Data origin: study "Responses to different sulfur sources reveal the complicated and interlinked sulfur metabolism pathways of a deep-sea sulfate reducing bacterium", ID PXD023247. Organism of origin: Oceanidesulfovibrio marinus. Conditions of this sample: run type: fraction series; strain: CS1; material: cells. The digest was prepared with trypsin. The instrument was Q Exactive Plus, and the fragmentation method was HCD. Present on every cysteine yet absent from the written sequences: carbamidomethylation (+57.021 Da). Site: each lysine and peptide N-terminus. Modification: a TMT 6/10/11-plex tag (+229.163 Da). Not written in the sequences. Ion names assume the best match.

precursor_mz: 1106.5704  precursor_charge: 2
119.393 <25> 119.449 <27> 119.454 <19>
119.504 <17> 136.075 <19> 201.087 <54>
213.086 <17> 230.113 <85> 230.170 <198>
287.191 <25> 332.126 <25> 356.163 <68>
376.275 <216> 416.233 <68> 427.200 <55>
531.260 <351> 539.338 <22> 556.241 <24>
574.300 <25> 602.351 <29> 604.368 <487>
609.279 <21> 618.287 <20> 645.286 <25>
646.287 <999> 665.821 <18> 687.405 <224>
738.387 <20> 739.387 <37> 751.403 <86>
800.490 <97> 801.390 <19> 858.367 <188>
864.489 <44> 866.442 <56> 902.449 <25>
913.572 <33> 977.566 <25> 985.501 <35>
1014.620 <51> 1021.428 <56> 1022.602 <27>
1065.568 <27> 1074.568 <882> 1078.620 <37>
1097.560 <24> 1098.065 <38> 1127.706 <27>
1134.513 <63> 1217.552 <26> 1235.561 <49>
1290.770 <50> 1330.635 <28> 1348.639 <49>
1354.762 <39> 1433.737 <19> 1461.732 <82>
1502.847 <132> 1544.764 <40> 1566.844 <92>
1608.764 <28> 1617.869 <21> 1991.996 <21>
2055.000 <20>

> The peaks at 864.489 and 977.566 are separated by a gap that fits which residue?
The spacing comes out at 113.077. That corresponds to leucine or isoleucine (L/I), residue mass 113.084.

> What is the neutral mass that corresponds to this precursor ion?
2211.126 Da, found by subtracting 1.00728 from the m/z and multiplying the difference by 2.

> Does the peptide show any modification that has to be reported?
Yes, this peptide has oxidation on M12.

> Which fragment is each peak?
136.075 is imm. Y; 213.086 is internal-DP; 230.170 is whole tag; 287.191 is b1; 376.275 is y1; 416.233 is b2; 531.260 is b3; 604.368 is y3; 646.287 is b4; 687.405 is y4-CH4SO; 751.403 is y4; 800.490 is y5-CH4SO; 858.367 is b6; 864.489 is y5; 913.572 is y6-CH4SO; 977.566 is y6; 1014.620 is y7-CH4SO; 1021.428 is b7; 1074.568 is parent-CH4SO²⁺; 1078.620 is y7; 1097.560 is parent-H2O²⁺; 1098.065 is parent-H2O²⁺+i; 1127.706 is y8-CH4SO; 1134.513 is b8; 1217.552 is b9-H2O; 1235.561 is b9; 1290.770 is y9-CH4SO; 1330.635 is b10-H2O; 1348.639 is b10; 1354.762 is y9; 1433.737 is a11; 1461.732 is b11; 1502.847 is y11-CH4SO; 1544.764 is b12-CH4SO; 1566.844 is y11; 1608.764 is b12; 1617.869 is y12-CH4SO

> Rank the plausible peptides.
GEDDPDYLTIIM[Oxidation]PMK
Reliability: very high, 99%

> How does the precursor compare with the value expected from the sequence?
By calculation the m/z is 1106.5677, which means an error of +2.4 ppm.

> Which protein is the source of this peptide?
Beta sliding clamp (DQK91_03980, A0A6P1ZNG6), residues 362 to 376.

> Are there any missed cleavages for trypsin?
Zero missed sites.

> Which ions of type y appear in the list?
y1, y3, y4, y5, y6, y7, y9 and y11.